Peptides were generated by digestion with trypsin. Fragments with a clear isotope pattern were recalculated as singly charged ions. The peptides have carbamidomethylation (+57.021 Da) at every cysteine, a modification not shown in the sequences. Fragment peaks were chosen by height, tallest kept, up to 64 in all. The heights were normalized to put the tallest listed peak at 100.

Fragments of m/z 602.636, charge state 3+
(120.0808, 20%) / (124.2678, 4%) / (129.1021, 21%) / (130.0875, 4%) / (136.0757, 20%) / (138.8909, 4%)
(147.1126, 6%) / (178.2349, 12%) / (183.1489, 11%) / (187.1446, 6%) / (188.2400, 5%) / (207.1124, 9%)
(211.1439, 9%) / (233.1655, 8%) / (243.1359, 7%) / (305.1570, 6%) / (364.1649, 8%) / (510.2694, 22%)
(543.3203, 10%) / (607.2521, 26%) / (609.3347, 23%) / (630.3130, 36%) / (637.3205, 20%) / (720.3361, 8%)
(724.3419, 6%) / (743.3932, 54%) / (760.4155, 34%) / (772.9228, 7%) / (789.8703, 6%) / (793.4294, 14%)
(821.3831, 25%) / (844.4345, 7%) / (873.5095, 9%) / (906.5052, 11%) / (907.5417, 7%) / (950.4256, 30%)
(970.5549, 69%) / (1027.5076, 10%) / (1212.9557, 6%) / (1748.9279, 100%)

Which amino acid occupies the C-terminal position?
K (lysine).

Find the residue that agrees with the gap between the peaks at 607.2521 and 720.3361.
Between the peaks lies a gap of 113.0840, matching leucine or isoleucine (L/I), for which the residue mass is 113.0841.

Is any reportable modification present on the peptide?
No, nothing to report.

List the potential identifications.
KEDGTVIIETINECGK - secure

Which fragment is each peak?
b7 743.3932, b6 630.3130, y8 950.4256, y5 607.2521, y7 821.3831, y1-H2O 129.1021, y3 364.1649, y6 720.3361, y1 147.1126, y1-NH3 130.0875

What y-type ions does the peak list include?
y1, y3, y5, y6, y7 and y8.

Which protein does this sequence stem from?
Uncharacterized protein LOC113508696 (LOC113508696, A0A7E5X4Z5, Trichoplusia ni), residues 65 to 80.

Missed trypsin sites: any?
Number missed: 1, directly after K1.

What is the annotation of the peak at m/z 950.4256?
Ion: y8. m/z: 950.4256. Corresponds to the last 8 residues (ETINECGK), charge 1+.